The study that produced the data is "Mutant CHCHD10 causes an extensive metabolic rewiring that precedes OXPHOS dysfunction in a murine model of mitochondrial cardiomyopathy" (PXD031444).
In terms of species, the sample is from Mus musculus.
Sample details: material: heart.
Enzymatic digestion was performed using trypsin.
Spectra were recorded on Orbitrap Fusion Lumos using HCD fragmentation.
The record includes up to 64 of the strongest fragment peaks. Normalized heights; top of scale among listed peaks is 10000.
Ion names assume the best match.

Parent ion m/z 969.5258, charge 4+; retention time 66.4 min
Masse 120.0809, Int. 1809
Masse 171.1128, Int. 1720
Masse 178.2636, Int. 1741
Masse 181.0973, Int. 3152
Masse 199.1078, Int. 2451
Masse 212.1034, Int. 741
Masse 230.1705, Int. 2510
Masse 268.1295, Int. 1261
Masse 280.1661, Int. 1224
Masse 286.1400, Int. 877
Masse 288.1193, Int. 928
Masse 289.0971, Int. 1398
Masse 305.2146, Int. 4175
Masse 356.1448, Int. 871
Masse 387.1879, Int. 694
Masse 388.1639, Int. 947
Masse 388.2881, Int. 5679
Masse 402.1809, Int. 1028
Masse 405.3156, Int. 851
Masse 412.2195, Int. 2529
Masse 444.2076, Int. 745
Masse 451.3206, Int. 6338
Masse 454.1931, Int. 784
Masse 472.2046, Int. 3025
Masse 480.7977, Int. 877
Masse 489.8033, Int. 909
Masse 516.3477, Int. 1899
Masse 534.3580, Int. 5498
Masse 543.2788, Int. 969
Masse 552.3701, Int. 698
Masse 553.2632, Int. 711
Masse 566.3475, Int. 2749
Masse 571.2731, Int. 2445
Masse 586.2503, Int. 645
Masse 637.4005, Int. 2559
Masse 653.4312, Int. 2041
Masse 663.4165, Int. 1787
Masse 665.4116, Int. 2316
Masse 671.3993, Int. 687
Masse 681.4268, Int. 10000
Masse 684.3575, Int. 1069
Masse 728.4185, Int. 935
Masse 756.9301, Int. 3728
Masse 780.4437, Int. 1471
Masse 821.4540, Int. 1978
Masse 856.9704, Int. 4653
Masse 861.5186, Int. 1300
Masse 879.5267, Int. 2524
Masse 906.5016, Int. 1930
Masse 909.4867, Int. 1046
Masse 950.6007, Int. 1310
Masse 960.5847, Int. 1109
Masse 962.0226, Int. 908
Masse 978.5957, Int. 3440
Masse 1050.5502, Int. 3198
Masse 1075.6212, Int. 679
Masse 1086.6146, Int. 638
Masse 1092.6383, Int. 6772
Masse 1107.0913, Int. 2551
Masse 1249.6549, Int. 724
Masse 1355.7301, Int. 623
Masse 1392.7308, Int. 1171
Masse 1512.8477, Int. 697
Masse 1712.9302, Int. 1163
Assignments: y1 +K[TMTpro] at 451.3206, y2 +D at 566.3475, y3 +V at 665.4116, y4 +D at 780.4437, y5 +E at 909.4867, y6++ +K[TMTpro] at 671.3993, y7++ +N at 728.4185, y8 +G at 1512.8477, y8++ at 756.9301, y9++ +E at 821.4540, y10 +A at 1712.9302, y10++ at 856.9704, y11++ +V at 906.5016, y13++ +C[Carbamidomethyl]Q at 1050.5502, y14++ +I at 1107.0913, y17++ +GEV at 1249.6549, b2 +K[TMTpro]T at 534.3580, b3 +F at 681.4268, b5 +PT at 879.5267, b6 +V at 978.5957, b6++ at 489.8033, b7 +N at 1092.6383, y12-NH3++ at 962.0226, b2-H2O at 516.3477, b3-H2O at 663.4165, b5-H2O at 861.5186, b6-H2O at 960.5847, b6-H2O++ at 480.7977, b7-NH3 at 1075.6212, a1 at 405.3156, a3 at 653.4312, a6 at 950.6007, internal-VA at 171.1128, internal-PT-H2O at 181.0973, internal-PT at 199.1078, internal-NP at 212.1034, internal-PST-H2O at 268.1295, internal-PST at 286.1400, internal-TGE at 288.1193, internal-C[Carbamidomethyl]Q at 289.0971, internal-TGEV at 387.1879, internal-C[Carbamidomethyl]QV at 388.1639, internal-IC[Carbamidomethyl]Q at 402.1809, internal-PTVN at 412.2195, internal-PSTGE at 472.2046, internal-PSTGEV at 571.2731, Imm-F at 120.0809, cleaved tag at 305.2146
Best match: K[TMTpro]TFPTVNPSTGEVIC[Carbamidomethyl]QVAEGNK[TMTpro]EDVDK[TMTpro] - near certain, 99%
Modified residues: a TMTpro tag on K1, carbamidomethylation on C15, a TMTpro tag on K22 and a TMTpro tag on K27; Share of listed intensity explained: 83%; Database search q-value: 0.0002; Protein's organism: Mus musculus; Measured neutral mass: 3874.074 Da; Order not shown by the fragments: K1-T2, P4-T5, P8-T10, G11-V13, C15-Q16